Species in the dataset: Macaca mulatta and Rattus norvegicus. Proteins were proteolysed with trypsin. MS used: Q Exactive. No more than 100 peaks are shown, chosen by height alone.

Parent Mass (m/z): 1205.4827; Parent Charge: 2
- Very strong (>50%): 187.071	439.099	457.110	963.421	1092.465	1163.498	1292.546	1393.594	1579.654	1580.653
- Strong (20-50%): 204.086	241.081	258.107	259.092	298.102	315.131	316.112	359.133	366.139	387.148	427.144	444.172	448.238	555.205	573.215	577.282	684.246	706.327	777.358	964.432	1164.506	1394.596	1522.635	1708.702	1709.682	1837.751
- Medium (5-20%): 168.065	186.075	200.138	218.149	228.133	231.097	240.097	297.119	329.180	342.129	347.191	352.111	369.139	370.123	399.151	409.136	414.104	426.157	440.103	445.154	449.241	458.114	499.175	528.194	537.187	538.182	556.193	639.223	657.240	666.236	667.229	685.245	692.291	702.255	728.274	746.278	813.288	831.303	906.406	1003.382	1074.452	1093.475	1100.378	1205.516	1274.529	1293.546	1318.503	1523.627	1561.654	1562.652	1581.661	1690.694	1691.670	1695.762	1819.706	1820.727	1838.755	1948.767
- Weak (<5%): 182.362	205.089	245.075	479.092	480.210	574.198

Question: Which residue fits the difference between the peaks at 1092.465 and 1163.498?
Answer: The match is alanine (A): gap 71.033, residue mass 71.037.

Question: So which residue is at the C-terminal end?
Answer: Lysine [K].

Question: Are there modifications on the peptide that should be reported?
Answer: No reportable modification.

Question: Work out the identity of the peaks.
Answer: 218.149 -> y2 +AK, 347.191 -> y3 +E, 448.238 -> y4 +T, 577.282 -> y5 +E, 706.327 -> y6 +E, 777.358 -> y7 +A, 906.406 -> y8 +E, 963.421 -> y9 +G, 1092.465 -> y10 +E, 1163.498 -> y11 +A, 1292.546 -> y12 +E, 1393.594 -> y13 +T, 1522.635 -> y14 +E, 1579.654 -> y15 +G, 1708.702 -> y16 +E, 1837.751 -> y17 +E, 259.092 -> b2 +EE, 316.112 -> b3 +G, 445.154 -> b4 +E, 573.215 -> b5 +Q, 702.255 -> b6 +E, 831.303 -> b7 +E, 200.138 -> y2-18, 329.180 -> y3-18, 1074.452 -> y10-18, 1274.529 -> y12-18, 1561.654 -> y15-18, 1690.694 -> y16-18, 1691.670 -> y16-17, 1948.767 -> y18-17, 241.081 -> b2-18, 298.102 -> b3-18, 427.144 -> b4-18, 555.205 -> b5-18, 556.193 -> b5-17, 684.246 -> b6-18, 813.288 -> b7-18, 231.097 -> a2, 187.071 -> int EG, 240.097 -> int EQ-18, 258.107 -> int EQ, 297.119 -> int GEQ-18, 315.131 -> int GEQ, 369.139 -> int EQE-18, 387.148 -> int EQE, 444.172 -> int EGEQ, 449.241 -> y4 13C, 685.245 -> b6-18 13C, 964.432 -> y9 13C, 1093.475 -> y10 13C, 1164.506 -> y11 13C, 1293.546 -> y12 13C, 1394.596 -> y13 13C, 1523.627 -> y14 13C, 1562.652 -> y15-18 13C, 1580.653 -> y15 13C, 1581.661 -> y15 13C2, 1838.755 -> y17 13C

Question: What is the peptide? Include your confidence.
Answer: EEGEQEEGETEAEGEAEETEAK (firm, 99%)

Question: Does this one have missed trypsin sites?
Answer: There are none.

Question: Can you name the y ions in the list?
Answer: y2, y3, y4, y5, y6, y7, y8, y9, y10, y11, y12, y13, y14, y15, y16 and y17.